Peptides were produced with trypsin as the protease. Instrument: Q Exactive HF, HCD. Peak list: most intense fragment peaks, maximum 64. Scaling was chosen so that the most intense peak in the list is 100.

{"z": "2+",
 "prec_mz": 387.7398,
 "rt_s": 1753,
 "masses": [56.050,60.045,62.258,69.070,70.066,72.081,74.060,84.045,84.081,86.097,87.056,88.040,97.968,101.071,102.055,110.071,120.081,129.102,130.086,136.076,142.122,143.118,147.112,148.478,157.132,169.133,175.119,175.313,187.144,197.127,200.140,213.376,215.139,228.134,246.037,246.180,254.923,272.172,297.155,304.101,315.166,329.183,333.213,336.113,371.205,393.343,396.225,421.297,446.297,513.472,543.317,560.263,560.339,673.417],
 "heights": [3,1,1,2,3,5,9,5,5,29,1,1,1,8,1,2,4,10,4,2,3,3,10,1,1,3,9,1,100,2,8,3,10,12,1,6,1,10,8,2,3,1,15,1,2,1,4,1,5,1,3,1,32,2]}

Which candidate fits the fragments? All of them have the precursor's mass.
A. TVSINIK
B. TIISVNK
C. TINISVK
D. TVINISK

Best fit: C
Totals of matched b and y ions: 2 for A, 4 for B, 8 for C and 2 for D.

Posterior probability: 99%
Marked peaks:
| m/z | ion |
|---|---|
| 60.045 | imm S |
| 72.081 | imm V |
| 74.060 | a1 |
| 84.081 | imm K-NH3 |
| 86.097 | imm L/I |
| 87.056 | imm N |
| 129.102 | y1-H2O |
| 130.086 | y1-NH3 |
| 147.112 | y1 |
| 187.144 | a2 |
| 197.127 | b2-H2O |
| 200.140 | int. IN-CO |
| 215.139 | b2 |
| 228.134 | int. IN |
| 246.180 | y2 |
| 297.155 | int. NIS-H2O |
| 315.166 | int. NIS |
| 329.183 | b3 |
| 333.213 | y3 |
| 446.297 | y4 |
| 543.317 | y5-NH3 |
| 560.339 | y5 |
| 673.417 | y6 |